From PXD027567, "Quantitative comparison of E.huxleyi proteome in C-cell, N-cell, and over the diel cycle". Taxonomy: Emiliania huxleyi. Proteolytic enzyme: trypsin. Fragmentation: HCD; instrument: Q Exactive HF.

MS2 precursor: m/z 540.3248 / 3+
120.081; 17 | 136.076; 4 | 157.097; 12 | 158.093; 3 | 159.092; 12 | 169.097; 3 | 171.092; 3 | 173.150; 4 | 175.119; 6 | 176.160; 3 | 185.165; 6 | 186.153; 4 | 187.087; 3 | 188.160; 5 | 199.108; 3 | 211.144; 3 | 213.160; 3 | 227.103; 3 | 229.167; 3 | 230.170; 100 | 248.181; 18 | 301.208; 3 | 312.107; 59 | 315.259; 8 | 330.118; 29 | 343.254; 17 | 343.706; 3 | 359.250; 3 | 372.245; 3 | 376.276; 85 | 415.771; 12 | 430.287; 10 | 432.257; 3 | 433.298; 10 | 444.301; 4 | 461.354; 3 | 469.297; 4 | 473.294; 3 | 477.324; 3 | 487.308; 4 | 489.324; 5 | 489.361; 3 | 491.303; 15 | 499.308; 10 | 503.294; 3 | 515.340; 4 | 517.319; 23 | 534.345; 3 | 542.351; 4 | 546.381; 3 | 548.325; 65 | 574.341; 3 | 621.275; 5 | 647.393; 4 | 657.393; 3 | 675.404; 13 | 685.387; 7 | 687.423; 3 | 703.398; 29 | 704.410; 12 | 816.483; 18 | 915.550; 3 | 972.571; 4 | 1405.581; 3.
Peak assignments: 376.276 is y1 +K(tmt); 491.303 is y2 +D; 548.325 is y3 +G; 647.393 is y4 +V; 704.410 is y5 +G; 343.254 is b1 +(tmt)-I; 430.287 is b2 +S; 517.319 is b3 +S; 703.398 is b4 +W; 816.483 is b5 +L; 915.550 is b6 +V; 972.571 is b7 +G; 359.250 is y1-NH3; 473.294 is y2-H2O; 343.706 is y5-H2O++; 499.308 is b3-H2O; 685.387 is b4-H2O; 315.259 is a1; 489.324 is a3; 675.404 is a4; 157.097 is internal-VG; 185.165 is internal-LV-CO; 213.160 is internal-LV; 159.092 is imm(W); 230.170 is tag ion
Candidates:
#1 (tmt)-ISSWLVGVGDK(tmt), near certain
Molecular formula: C69[13C]8H125N15[15N]2O20; Monoisotopic mass: 1617.9496 Da; Mass error: +1.8 ppm; Backbone bonds with an ion: 10 of 10; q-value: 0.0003